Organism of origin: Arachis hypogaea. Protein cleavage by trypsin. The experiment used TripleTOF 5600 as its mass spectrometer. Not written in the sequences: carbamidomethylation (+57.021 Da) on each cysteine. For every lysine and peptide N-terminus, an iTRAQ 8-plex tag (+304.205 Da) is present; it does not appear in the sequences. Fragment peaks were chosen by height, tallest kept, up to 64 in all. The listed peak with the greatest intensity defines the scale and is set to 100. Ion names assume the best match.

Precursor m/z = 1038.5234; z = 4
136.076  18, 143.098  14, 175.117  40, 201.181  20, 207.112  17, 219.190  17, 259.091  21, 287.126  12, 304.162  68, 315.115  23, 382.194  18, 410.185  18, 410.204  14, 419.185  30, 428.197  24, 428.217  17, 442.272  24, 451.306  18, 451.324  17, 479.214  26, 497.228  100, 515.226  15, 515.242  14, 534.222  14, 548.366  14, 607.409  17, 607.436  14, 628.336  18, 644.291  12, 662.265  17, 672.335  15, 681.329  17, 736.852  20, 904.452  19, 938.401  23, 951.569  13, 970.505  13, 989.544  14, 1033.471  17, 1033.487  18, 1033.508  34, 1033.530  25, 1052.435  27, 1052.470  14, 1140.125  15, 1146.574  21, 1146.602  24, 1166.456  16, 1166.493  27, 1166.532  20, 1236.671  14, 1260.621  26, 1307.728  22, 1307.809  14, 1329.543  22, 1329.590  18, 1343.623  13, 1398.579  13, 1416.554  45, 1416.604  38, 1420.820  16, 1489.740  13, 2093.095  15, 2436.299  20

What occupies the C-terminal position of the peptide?
K (lysine).

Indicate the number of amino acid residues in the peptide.
Its length is 31 residues.

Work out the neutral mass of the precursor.
M = (m/z − 1.00728) × 4 = 4150.064 Da.

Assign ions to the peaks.
451.324  y1
607.409  y2
951.569  y5
1307.728  y8
1420.820  y9
989.544  y14 2+
2093.095  y15
1140.125  y17 2+
442.272  b1
628.336  b3
904.452  b5
1033.487  b6
1146.574  b7
1260.621  b8
681.329  b9 2+
672.335  b9-H2O 2+
736.852  b10-H2O 2+

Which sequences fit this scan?
HGEFEELNTEILGVSVDSVFSHLAWVQTDRK, probability 0.99